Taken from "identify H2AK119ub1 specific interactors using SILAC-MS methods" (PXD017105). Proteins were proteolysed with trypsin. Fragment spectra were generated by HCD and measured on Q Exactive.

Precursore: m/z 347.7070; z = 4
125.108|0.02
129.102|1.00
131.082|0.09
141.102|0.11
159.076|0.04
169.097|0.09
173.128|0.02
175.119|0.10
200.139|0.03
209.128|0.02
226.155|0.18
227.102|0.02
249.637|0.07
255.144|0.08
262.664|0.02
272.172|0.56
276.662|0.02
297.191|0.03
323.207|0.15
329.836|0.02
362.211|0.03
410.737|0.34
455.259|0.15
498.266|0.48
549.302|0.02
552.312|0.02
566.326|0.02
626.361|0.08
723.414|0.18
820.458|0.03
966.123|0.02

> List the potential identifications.
LSAKPAPPKPEPR
Match confidence: very strong, 99%

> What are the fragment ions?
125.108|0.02 ?
129.102|1.00 ?
131.082|0.09 int. SA-CO
141.102|0.11 int. PA-CO
159.076|0.04 int. SA
169.097|0.09 int. PA
173.128|0.02 a2+
175.119|0.10 y1+
200.139|0.03 int. AK
209.128|0.02 ?
226.155|0.18 int. KP
227.102|0.02 int. PE
249.637|0.07 y4++
255.144|0.08 y2-NH3+
262.664|0.02 ?
272.172|0.56 y2+
276.662|0.02 ?
297.191|0.03 int. AKP
323.207|0.15 int. PPK
329.836|0.02 ?
362.211|0.03 y6++
410.737|0.34 y7++
455.259|0.15 ?
498.266|0.48 y4+
549.302|0.02 int. PPKPE
552.312|0.02 ?
566.326|0.02 ?
626.361|0.08 y5+
723.414|0.18 y6+
820.458|0.03 ?
966.123|0.02 ?

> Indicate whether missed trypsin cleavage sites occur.
No missed sites.